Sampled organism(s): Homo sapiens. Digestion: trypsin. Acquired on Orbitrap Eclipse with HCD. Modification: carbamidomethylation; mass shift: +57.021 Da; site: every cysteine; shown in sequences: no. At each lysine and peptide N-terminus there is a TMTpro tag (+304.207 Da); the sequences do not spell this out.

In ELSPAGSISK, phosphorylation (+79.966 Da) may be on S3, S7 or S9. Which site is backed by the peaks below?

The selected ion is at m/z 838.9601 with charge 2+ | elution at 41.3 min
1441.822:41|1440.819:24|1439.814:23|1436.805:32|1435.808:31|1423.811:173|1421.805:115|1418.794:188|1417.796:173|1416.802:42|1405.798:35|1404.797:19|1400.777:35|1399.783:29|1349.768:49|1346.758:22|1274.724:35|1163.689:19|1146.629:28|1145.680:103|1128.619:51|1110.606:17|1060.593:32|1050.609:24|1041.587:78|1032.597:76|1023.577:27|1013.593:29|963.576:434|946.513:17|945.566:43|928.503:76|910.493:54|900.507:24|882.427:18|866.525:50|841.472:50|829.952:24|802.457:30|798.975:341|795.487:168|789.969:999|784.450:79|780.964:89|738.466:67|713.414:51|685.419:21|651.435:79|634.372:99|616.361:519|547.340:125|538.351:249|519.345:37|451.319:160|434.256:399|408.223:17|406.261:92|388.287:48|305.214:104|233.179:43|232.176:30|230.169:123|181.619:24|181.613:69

Site assignment: S3 (ELS(ph)PAGSISK). The modification must be on S3, not on S7, to fit y4 at 738.466, y5 at 795.487 and y7 at 963.576. When tested against y2 at 538.351, y5 at 795.487 and y7 at 963.576, the placement at S3 holds and the placement at S9 does not.

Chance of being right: 0.99
Interpreted peaks: 789.969 p-H3PO4++ | 616.361 b3-H3PO4 | 963.576 y7 | 434.256 b1 | 538.351 y2 | 795.487 y5 | 451.319 y1 | 547.340 b2 | 305.214 tag ion | 1145.680 y9-H3PO4 | 406.261 a1 | 784.450 b5-H3PO4 | 651.435 y3 | 1041.587 b8-H3PO4 | 1032.597 y8-H3PO4 | 928.503 b7-H3PO4 | 738.466 y4 | 713.414 b4-H3PO4 | 1128.619 b9-H3PO4 | 866.525 y6 | 841.472 b6-H3PO4 | 945.566 y7-H2O | 519.345 a2 | 829.952 p-H2O++ | 882.427 b5